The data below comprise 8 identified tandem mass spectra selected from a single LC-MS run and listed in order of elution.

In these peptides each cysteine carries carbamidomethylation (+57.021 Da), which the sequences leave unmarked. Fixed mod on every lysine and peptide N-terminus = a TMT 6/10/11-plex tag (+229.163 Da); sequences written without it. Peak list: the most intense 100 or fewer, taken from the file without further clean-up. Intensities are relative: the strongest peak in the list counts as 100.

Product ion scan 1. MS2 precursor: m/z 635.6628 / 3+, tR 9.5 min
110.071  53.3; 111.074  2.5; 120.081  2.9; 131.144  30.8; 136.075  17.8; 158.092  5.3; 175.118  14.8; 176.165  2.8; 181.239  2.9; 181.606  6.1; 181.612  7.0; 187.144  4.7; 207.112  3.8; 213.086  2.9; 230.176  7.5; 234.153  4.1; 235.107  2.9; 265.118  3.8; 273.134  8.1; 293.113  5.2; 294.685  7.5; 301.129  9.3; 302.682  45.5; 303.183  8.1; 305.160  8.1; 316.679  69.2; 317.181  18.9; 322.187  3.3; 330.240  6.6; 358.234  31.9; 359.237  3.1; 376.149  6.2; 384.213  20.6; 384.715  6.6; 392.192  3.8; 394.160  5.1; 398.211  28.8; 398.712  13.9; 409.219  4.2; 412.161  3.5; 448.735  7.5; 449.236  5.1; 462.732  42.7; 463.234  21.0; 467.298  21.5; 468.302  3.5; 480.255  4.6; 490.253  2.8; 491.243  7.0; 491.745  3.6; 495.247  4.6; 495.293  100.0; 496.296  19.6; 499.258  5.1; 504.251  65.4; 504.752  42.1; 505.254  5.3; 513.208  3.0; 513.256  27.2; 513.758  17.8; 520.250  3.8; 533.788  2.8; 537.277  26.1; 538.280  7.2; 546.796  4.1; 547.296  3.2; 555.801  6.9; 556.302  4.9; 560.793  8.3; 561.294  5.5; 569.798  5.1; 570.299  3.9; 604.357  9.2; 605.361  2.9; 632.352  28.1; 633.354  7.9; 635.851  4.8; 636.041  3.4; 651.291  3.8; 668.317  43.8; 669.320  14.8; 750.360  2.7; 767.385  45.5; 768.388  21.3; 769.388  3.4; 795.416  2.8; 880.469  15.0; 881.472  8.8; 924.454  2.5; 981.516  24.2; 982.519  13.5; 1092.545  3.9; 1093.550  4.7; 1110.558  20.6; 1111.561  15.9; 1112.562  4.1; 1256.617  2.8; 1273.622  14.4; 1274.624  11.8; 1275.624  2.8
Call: QHHYETIVMGASFR
Conf.: confident, 99%
What each peak is: 175.118 y1, 322.187 y2, 409.219 y3, 480.255 y4, 537.277 y5, 668.317 y6, 767.385 y7, 880.469 y8, 981.516 y9, 1110.558 y10, 1273.622 y11, 358.234 b1, 495.293 b2, 632.352 b3, 316.679 b3^2+, 795.416 b4, 398.211 b4^2+, 924.454 b5, 462.732 b5^2+, 513.256 b6^2+, 569.798 b7^2+, 158.092 y1-NH3, 305.160 y2-NH3, 392.192 y3-NH3, 520.250 y5-NH3, 651.291 y6-NH3, 750.360 y7-NH3, 1092.545 y10-H2O, 1093.550 y10-NH3, 1256.617 y11-NH3, 504.251 b6-H2O^2+, 560.793 b7-H2O^2+, 330.240 a1, 467.298 a2, 604.357 a3, 207.112 internal SF-CO, 235.107 internal SF, 265.118 internal YE-CO, 273.134 internal HY-CO, 293.113 internal YE, 301.129 internal HY, 376.149 internal YET-H2O, 394.160 internal YET, 110.071 imm. H, 120.081 imm. F, 136.075 imm. Y, 131.144 reporter ion, 111.074 imm. H M+1, 317.181 b3^2+ M+1, 359.237 b1 M+1, 398.712 b4^2+ M+1, 463.234 b5^2+ M+1, 468.302 a2 M+1, 496.296 b2 M+1, 504.752 b6-H2O^2+ M+1, 505.254 b6-H2O^2+ M+2, 513.758 b6^2+ M+1, 538.280 y5 M+1, 561.294 b7-H2O^2+ M+1, 570.299 b7^2+ M+1, 605.361 a3 M+1, 633.354 b3 M+1, 669.320 y6 M+1, 768.388 y7 M+1, 769.388 y7 M+2, 881.472 y8 M+1, 982.519 y9 M+1, 1111.561 y10 M+1, 1112.562 y10 M+2, 1274.624 y11 M+1, 1275.624 y11 M+2

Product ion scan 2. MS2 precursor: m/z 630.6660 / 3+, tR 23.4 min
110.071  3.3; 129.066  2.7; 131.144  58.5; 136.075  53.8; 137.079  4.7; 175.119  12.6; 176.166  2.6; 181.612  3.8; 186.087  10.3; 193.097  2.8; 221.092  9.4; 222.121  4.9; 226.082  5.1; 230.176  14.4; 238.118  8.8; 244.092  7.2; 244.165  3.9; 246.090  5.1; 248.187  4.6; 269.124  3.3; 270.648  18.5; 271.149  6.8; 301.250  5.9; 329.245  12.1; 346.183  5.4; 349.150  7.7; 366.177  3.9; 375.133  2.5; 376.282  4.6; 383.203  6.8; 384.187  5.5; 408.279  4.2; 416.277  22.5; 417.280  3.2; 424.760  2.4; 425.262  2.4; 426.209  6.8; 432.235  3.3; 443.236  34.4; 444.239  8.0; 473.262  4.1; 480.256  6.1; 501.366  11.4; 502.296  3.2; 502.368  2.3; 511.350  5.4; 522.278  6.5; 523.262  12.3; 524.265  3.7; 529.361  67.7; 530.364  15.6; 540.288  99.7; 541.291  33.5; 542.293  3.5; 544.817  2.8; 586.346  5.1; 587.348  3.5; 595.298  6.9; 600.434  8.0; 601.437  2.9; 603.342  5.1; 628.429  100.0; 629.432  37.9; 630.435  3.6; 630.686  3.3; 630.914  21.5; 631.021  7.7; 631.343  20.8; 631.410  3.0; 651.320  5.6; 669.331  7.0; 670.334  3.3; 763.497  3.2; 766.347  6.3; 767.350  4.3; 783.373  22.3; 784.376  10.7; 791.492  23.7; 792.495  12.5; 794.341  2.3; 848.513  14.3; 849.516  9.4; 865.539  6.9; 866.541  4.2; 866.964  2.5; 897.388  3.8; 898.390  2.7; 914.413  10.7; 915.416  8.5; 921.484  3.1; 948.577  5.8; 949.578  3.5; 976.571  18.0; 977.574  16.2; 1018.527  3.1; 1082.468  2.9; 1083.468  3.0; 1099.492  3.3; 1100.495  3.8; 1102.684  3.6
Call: VSLVYGQMNEPPGNR
Conf.: confident, 99%
What each peak is: 175.119 y1, 346.183 y3, 443.236 y4, 222.121 y4^2+, 540.288 y5, 270.648 y5^2+, 669.331 y6, 783.373 y7, 914.413 y8, 1099.492 y10, 628.429 b4, 791.492 b5, 848.513 b6, 976.571 b7, 271.149 y2-H2O, 426.209 y4-NH3, 523.262 y5-NH3, 651.320 y6-H2O, 766.347 y7-NH3, 897.388 y8-NH3, 1082.468 y10-NH3, 948.577 a7, 186.087 internal GQ, 193.097 internal YG-CO, 221.092 internal YG, 226.082 internal NE-H2O, 244.092 internal NE, 246.090 internal MN, 269.124 internal PGN, 349.150 internal YGQ, 366.177 internal PPGN, 375.133 internal MNE, 136.075 imm. Y, 131.144 reporter ion, 137.079 imm. Y M+1, 444.239 y4 M+1, 524.265 y5-NH3 M+1, 541.291 y5 M+1, 542.293 y5 M+2, 629.432 b4 M+1, 630.435 b4 M+2, 670.334 y6 M+1, 767.350 y7-NH3 M+1, 784.376 y7 M+1, 792.495 b5 M+1, 849.516 b6 M+1, 898.390 y8-NH3 M+1, 915.416 y8 M+1, 949.578 a7 M+1, 977.574 b7 M+1, 1083.468 y10-NH3 M+1, 1100.495 y10 M+1

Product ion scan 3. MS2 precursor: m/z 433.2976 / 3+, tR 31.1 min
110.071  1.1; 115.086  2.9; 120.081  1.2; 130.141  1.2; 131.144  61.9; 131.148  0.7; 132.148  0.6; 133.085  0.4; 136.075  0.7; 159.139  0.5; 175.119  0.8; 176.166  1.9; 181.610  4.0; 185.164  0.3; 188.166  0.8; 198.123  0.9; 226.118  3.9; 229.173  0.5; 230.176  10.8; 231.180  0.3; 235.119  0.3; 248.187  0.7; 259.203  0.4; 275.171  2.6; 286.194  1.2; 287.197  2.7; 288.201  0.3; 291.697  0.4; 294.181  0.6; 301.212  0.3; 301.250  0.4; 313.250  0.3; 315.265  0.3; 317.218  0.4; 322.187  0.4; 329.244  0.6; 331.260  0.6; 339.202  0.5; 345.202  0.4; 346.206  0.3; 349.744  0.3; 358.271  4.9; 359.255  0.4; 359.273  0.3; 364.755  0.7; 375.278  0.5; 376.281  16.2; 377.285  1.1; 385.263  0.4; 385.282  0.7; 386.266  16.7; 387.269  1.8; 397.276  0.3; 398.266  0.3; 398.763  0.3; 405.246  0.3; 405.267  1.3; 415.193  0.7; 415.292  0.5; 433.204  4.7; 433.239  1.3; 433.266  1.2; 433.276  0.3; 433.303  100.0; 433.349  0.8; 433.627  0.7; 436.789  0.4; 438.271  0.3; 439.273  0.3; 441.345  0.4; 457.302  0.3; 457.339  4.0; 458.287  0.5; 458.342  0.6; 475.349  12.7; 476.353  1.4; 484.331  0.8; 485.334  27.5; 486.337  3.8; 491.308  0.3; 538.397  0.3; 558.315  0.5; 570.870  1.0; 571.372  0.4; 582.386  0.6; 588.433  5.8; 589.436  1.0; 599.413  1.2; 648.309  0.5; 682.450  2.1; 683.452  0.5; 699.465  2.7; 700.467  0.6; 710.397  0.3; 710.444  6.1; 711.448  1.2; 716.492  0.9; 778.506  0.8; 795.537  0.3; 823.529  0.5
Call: GVVPQLVK
Conf.: confident, 99%
What each peak is: 376.281 y1, 475.349 y2, 588.433 y3, 716.492 y4, 287.197 b1, 386.266 b2, 485.334 b3, 582.386 b4, 710.444 b5, 823.529 b6, 359.255 y1-NH3, 699.465 y4-NH3, 259.203 a1, 358.271 a2, 457.339 a3, 682.450 a5, 795.537 a6, 130.141 reporter ion, 131.144 reporter ion, 131.148 reporter ion, 132.148 reporter ion M+1, 288.201 b1 M+1, 359.273 a2 M+1, 377.285 y1 M+1, 387.269 b2 M+1, 458.342 a3 M+1, 476.353 y2 M+1, 486.337 b3 M+1, 589.436 y3 M+1, 683.452 a5 M+1, 700.467 y4-NH3 M+1, 711.448 b5 M+1

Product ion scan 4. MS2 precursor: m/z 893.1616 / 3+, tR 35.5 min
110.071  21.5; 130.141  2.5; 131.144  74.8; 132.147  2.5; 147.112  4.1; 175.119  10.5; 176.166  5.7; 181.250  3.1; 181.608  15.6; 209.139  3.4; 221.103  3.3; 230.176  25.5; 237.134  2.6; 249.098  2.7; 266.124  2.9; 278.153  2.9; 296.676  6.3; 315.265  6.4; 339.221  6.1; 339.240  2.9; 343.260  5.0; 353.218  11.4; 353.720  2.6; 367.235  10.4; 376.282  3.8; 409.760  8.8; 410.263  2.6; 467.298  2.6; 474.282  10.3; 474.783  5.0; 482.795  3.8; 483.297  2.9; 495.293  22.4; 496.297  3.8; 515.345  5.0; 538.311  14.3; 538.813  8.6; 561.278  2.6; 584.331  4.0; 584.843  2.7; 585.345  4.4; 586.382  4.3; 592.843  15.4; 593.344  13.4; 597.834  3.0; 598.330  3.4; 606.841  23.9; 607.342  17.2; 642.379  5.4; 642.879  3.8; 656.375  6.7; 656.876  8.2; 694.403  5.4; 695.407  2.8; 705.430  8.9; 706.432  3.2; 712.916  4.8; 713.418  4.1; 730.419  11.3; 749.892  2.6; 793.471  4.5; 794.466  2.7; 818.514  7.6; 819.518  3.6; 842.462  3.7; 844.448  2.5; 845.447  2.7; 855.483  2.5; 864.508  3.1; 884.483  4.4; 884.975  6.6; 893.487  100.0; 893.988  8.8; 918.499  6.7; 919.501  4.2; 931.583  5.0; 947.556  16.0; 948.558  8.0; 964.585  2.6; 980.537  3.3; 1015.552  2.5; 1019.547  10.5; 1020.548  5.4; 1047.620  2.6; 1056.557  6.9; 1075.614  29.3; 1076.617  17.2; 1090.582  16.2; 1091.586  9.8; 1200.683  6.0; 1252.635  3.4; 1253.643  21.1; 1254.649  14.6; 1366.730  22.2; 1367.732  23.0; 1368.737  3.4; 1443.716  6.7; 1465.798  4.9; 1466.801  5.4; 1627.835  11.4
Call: HQPLLEQHVLYATGTTGNLISR
Conf.: confident, 99%
What each peak is: 175.119 y1, 918.499 y9, 1019.547 y10, 1090.582 y11, 1253.643 y12, 1366.730 y13, 1465.798 y14, 367.235 b1, 495.293 b2, 296.676 b3^2+, 705.430 b4, 353.218 b4^2+, 818.514 b5, 409.760 b5^2+, 947.556 b6, 474.282 b6^2+, 1075.614 b7, 538.311 b7^2+, 606.841 b8^2+, 656.375 b9^2+, 712.916 b10^2+, 585.345 y5-NH3, 844.448 y8-NH3, 597.834 b8-H2O^2+, 598.330 b8-NH3^2+, 339.240 a1, 467.298 a2, 1047.620 a7, 209.139 internal HV-CO, 237.134 internal HV, 266.124 internal QH, 110.071 imm. H, 130.141 reporter ion, 131.144 reporter ion, 132.147 reporter ion M+1, 353.720 b4^2+ M+1, 410.263 b5^2+ M+1, 474.783 b6^2+ M+1, 496.297 b2 M+1, 538.813 b7^2+ M+1, 607.342 b8^2+ M+1, 656.876 b9^2+ M+1, 706.432 b4 M+1, 713.418 b10^2+ M+1, 819.518 b5 M+1, 845.447 y8-NH3 M+1, 919.501 y9 M+1, 948.558 b6 M+1, 1020.548 y10 M+1, 1076.617 b7 M+1, 1091.586 y11 M+1, 1254.649 y12 M+1, 1367.732 y13 M+1, 1368.737 y13 M+2, 1466.801 y14 M+1

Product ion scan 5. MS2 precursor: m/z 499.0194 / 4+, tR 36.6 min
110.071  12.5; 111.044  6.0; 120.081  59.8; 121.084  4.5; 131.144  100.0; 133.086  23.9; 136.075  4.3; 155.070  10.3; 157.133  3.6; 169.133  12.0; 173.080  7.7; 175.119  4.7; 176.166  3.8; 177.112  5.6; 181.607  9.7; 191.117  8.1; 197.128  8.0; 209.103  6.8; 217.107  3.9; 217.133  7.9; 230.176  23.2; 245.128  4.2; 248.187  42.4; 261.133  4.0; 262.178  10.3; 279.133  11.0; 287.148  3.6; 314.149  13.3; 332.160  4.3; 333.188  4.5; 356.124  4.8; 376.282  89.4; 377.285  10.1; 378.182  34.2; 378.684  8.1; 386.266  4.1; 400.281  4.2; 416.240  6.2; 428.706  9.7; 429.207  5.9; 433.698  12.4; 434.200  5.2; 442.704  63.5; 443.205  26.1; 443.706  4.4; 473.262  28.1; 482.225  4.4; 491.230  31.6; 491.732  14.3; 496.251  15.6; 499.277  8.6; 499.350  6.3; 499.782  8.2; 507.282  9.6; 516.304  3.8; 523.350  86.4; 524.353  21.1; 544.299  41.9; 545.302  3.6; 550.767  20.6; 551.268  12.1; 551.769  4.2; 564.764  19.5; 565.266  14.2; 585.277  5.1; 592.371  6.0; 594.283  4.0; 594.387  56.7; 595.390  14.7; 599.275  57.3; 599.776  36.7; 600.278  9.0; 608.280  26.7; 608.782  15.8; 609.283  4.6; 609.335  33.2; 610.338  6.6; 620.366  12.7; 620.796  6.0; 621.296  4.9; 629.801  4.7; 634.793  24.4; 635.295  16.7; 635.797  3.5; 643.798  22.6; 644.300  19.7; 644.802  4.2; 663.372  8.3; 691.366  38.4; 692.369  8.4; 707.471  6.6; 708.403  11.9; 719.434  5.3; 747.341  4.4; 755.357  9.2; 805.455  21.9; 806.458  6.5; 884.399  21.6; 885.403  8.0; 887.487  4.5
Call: HASDDEPFSALAFK
Conf.: confident, 99%
What each peak is: 376.282 y1, 523.350 y2, 262.178 y2^2+, 594.387 y3, 707.471 y4, 755.357 b5, 378.182 b5^2+, 884.399 b6, 442.704 b6^2+, 491.230 b7^2+, 564.764 b8^2+, 608.280 b9^2+, 643.798 b10^2+, 433.698 b6-H2O^2+, 482.225 b7-H2O^2+, 599.275 b9-H2O^2+, 634.793 b10-H2O^2+, 217.133 internal PF-CO, 245.128 internal PF, 314.149 internal PFS-H2O, 332.160 internal PFS, 110.071 imm. H, 120.081 imm. F, 131.144 reporter ion, 121.084 imm. F M+1, 377.285 y1 M+1, 378.684 b5^2+ M+1, 434.200 b6-H2O^2+ M+1, 443.205 b6^2+ M+1, 443.706 b6^2+ M+2, 491.732 b7^2+ M+1, 524.353 y2 M+1, 565.266 b8^2+ M+1, 595.390 y3 M+1, 599.776 b9-H2O^2+ M+1, 600.278 b9-H2O^2+ M+2, 608.782 b9^2+ M+1, 609.283 b9^2+ M+2, 635.295 b10-H2O^2+ M+1, 635.797 b10-H2O^2+ M+2, 644.300 b10^2+ M+1, 644.802 b10^2+ M+2, 885.403 b6 M+1

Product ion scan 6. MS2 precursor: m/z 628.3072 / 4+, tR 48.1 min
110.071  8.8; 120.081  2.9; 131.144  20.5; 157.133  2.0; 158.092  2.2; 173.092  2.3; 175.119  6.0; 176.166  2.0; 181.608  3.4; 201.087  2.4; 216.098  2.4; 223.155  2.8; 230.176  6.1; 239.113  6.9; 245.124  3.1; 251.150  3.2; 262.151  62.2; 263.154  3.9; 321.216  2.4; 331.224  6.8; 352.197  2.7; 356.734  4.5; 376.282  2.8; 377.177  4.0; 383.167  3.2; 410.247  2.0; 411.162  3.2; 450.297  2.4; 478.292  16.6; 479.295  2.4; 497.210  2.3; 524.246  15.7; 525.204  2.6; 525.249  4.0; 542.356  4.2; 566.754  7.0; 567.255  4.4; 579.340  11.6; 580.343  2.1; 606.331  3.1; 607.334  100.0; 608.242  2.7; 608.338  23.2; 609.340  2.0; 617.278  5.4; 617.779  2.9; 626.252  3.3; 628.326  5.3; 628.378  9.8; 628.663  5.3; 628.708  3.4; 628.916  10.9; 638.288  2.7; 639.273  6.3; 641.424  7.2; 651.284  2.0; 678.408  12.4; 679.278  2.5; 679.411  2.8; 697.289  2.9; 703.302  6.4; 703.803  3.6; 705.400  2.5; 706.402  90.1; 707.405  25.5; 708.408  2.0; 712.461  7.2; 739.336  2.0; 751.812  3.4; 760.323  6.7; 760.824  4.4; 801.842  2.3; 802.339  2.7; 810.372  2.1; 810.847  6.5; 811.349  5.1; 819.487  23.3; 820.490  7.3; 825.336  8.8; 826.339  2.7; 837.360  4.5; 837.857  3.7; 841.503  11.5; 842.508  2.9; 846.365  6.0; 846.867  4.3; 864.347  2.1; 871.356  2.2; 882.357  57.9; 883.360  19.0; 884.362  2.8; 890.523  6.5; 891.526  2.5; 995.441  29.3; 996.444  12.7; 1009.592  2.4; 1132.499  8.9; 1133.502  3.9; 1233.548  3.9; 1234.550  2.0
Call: TFEVLATNGDTHLGGEDFDSR
Conf.: confident, 99%
What each peak is: 175.119 y1, 262.151 y2, 377.177 y3, 524.246 y4, 639.273 y5, 825.336 y7, 882.357 y8, 995.441 y9, 1132.499 y10, 566.754 y10^2+, 1233.548 y11, 617.278 y11^2+, 703.302 y13^2+, 760.323 y14^2+, 810.847 y15^2+, 846.365 y16^2+, 607.334 b3, 706.402 b4, 819.487 b5, 890.523 b6, 158.092 y1-NH3, 245.124 y2-NH3, 864.347 y8-H2O, 751.812 y14-NH3^2+, 801.842 y15-H2O^2+, 802.339 y15-NH3^2+, 837.360 y16-H2O^2+, 173.092 internal AT, 216.098 internal TN, 223.155 internal HL-CO, 239.113 internal TH, 251.150 internal HL, 352.197 internal THL, 411.162 internal GDTH, 110.071 imm. H, 120.081 imm. F, 131.144 reporter ion, 263.154 y2 M+1, 525.249 y4 M+1, 567.255 y10^2+ M+1, 608.338 b3 M+1, 609.340 b3 M+2, 617.779 y11^2+ M+1, 703.803 y13^2+ M+1, 707.405 b4 M+1, 708.408 b4 M+2, 760.824 y14^2+ M+1, 811.349 y15^2+ M+1, 820.490 b5 M+1, 826.339 y7 M+1, 837.857 y16-H2O^2+ M+1, 846.867 y16^2+ M+1, 883.360 y8 M+1, 884.362 y8 M+2, 891.526 b6 M+1, 996.444 y9 M+1, 1133.502 y10 M+1, 1234.550 y11 M+1

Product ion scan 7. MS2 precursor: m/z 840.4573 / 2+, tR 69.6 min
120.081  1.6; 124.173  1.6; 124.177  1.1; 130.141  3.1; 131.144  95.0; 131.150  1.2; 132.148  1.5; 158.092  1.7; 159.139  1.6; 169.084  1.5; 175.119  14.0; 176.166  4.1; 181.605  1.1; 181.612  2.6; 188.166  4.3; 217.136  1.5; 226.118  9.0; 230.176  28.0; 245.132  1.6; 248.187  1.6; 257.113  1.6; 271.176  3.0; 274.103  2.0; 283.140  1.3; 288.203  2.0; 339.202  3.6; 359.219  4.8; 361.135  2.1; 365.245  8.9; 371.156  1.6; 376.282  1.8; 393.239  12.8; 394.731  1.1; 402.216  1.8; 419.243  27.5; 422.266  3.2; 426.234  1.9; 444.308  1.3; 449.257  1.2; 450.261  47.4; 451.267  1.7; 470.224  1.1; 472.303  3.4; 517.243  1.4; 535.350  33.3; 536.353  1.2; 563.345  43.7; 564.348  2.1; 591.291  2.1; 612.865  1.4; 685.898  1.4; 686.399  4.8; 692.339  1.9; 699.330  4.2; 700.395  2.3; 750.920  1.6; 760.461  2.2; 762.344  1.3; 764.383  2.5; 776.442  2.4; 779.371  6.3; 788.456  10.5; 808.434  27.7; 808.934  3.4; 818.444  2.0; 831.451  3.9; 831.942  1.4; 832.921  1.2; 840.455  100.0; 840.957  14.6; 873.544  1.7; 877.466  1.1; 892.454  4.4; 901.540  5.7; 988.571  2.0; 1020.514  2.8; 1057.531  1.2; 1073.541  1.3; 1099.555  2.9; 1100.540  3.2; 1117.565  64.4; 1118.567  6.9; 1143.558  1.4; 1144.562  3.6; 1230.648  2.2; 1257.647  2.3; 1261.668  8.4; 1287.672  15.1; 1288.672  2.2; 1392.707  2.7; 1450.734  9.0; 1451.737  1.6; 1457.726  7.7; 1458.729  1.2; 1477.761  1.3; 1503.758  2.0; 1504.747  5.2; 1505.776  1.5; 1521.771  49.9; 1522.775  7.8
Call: YGIPQISTGDMLR
Conf.: confident, 99%
What each peak is: 175.119 y1, 288.203 y2, 419.243 y3, 591.291 y5, 692.339 y6, 779.371 y7, 892.454 y8, 1020.514 y9, 1117.565 y10, 1230.648 y11, 1287.672 y12, 563.345 b3, 788.456 b5, 901.540 b6, 988.571 b7, 1261.668 b10, 1392.707 b11, 1505.776 b12, 158.092 y1-NH3, 271.176 y2-NH3, 402.216 y3-NH3, 517.243 y4-NH3, 762.344 y7-NH3, 1099.555 y10-H2O, 1100.540 y10-NH3, 873.544 a6, 831.451 parent-H2O^2+, 831.942 parent-NH3^2+, 840.455 parent^2+, 217.136 internal ML-CO, 226.118 internal PQ, 245.132 internal ML, 274.103 internal TGD, 339.202 internal IPQ, 361.135 internal STGD, 426.234 internal PQIS, 130.141 reporter ion, 131.144 reporter ion, 131.150 reporter ion, 132.148 reporter ion M+1, 564.348 b3 M+1, 840.957 parent^2+ M+1, 1118.567 y10 M+1, 1288.672 y12 M+1

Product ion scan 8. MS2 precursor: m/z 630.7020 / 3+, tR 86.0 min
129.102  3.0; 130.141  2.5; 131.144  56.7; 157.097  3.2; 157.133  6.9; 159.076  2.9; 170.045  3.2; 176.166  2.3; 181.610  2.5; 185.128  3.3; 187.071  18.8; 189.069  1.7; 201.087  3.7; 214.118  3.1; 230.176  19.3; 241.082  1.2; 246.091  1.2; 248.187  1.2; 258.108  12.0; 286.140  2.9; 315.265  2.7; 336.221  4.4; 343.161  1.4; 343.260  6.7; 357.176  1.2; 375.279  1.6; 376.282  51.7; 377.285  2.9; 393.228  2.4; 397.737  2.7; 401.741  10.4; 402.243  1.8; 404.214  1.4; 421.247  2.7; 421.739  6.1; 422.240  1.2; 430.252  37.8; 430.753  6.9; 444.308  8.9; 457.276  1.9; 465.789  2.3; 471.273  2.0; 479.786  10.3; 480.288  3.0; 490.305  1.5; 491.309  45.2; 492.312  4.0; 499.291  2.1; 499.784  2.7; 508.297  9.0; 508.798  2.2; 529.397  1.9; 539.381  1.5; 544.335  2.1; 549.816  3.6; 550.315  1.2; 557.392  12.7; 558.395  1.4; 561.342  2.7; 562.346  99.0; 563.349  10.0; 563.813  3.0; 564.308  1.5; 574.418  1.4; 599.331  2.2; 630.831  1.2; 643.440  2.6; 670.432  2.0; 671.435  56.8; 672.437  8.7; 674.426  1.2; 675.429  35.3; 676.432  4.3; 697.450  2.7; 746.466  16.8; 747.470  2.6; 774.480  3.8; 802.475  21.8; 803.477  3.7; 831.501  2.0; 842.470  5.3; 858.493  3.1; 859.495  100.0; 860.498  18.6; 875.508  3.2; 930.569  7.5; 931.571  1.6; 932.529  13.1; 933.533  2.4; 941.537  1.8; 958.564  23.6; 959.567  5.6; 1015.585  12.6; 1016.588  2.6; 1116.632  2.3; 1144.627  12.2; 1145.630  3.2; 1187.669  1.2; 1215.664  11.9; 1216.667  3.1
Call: ITLNMGVGEAIADK
Conf.: confident, 99%
What each peak is: 376.282 y1, 491.309 y2, 562.346 y3, 675.429 y4, 746.466 y5, 875.508 y6, 932.529 y7, 343.260 b1, 444.308 b2, 557.392 b3, 671.435 b4, 802.475 b5, 859.495 b6, 958.564 b7, 1015.585 b8, 1144.627 b9, 1215.664 b10, 544.335 y3-H2O, 858.493 y6-NH3, 539.381 b3-H2O, 842.470 b6-NH3, 941.537 b7-NH3, 315.265 a1, 529.397 a3, 643.440 a4, 774.480 a5, 831.501 a6, 930.569 a7, 1116.632 a9, 1187.669 a10, 129.102 internal GV-CO, 157.097 internal GV, 157.133 internal AI-CO, 159.076 internal GE-CO, 185.128 internal AI, 187.071 internal GE, 189.069 internal MG, 201.087 internal EA, 214.118 internal GVG, 246.091 internal NM, 258.108 internal GEA, 286.140 internal VGE, 343.161 internal GVGE, 357.176 internal VGEA, 130.141 reporter ion, 131.144 reporter ion, 377.285 y1 M+1, 492.312 y2 M+1, 558.395 b3 M+1, 563.349 y3 M+1, 672.437 b4 M+1, 676.432 y4 M+1, 747.470 y5 M+1, 803.477 b5 M+1, 860.498 b6 M+1, 931.571 a7 M+1, 933.533 y7 M+1, 959.567 b7 M+1, 1016.588 b8 M+1, 1145.630 b9 M+1, 1216.667 b10 M+1

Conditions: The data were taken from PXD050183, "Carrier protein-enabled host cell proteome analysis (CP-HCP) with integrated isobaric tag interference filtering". Sample from Escherichia coli. DH5-alpha E. coli grown in LB, lysed, trypsin-digested, TMT-labelled and multiplexed with varying carrier proteome and BSA; analysed on Orbitrap Fusion by data-dependent MS2 or SPS-MS3 with real-time search. Experimental condition: strain: DH5-alpha; material: cell lysate digest; medium: LB broth. Protease: trypsin. Fragment spectra were generated by HCD and measured on Orbitrap Fusion.